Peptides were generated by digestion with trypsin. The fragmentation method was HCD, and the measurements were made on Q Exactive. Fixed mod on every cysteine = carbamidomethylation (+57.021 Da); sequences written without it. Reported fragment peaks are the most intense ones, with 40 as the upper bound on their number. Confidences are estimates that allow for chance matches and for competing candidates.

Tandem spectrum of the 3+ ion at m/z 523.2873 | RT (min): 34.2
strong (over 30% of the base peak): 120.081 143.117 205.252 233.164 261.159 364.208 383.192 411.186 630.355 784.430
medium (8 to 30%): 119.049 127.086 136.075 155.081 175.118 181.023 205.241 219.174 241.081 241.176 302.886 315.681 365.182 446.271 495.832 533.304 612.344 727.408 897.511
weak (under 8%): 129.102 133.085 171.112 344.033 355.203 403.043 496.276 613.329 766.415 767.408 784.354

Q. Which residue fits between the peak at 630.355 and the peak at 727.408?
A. gap=97.053; residue=proline (P); residue mass=97.053

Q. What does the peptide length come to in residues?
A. The peptide has 15 residues.

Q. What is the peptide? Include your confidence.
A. {"[-17.0265]-QEGIIFIGPPSSAIR": 0.99}

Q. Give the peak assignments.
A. 630.36 [y6] | 383.19 [a4] | 784.43 [precursor(2+)] | 120.08 [imm. F] | 233.16 [int. IF-28] | 143.12 [int. GI-28] | 411.19 [b4] | 261.16 [int. IF] | 364.21 [y7(2+)] | 727.41 [y7] | 897.51 [y9] | 175.12 [y1] | 127.09 [int. GP-28] | 533.30 [y5] | 241.08 [b2] | 446.27 [y4] | 155.08 [int. GP] | 612.34 [y6-18] | 315.68 [y6(2+)] | 171.11 [int. GI] | 355.20 [y7-18(2+)] | 613.33 [y6-17] | 766.42 [b7-18]

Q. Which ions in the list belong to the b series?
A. b2 and b4.